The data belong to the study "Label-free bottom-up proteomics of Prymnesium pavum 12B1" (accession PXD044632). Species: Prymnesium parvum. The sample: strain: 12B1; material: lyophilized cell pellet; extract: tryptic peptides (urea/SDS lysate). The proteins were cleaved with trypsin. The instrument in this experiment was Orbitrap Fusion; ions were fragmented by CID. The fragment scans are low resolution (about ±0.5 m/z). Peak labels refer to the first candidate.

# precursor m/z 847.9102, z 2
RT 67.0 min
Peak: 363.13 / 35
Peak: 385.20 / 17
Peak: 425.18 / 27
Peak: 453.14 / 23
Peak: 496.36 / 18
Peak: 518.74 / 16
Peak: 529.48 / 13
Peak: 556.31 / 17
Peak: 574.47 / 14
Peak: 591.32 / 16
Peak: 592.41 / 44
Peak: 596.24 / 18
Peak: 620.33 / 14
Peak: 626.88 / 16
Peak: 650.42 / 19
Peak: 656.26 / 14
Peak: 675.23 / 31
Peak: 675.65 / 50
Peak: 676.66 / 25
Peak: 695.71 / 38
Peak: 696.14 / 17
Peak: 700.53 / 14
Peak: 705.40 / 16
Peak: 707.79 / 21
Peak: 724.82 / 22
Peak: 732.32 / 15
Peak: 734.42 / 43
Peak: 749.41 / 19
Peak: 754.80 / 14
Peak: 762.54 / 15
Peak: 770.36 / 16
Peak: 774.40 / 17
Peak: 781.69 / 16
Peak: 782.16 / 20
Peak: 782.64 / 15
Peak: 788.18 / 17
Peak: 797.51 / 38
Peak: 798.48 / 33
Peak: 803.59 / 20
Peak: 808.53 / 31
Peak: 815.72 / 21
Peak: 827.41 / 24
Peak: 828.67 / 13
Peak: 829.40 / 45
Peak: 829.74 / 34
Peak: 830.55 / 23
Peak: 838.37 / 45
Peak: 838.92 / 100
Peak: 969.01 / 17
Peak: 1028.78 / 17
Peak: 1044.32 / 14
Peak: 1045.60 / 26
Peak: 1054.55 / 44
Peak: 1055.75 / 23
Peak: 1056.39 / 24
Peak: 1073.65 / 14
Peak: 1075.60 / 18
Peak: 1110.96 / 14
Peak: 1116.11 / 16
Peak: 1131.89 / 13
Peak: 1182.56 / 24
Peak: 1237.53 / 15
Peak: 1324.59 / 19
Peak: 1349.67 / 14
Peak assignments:
363.13: y3
650.42: y6
797.51: y7
1054.55: y9
1182.56: y10
1324.59: y12
1045.60: b9
425.18: b4-NH3
496.36: b5-NH3
838.92: prec-H2O++
Top candidate: QLEAAQQEFTSVSEK
Match probability: 0.99
From protein: Polycystin cation channel PKD1/PKD2 domain-containing protein (AB1Y20_016555, A0AB34IBN8)
Taxon: Prymnesium parvum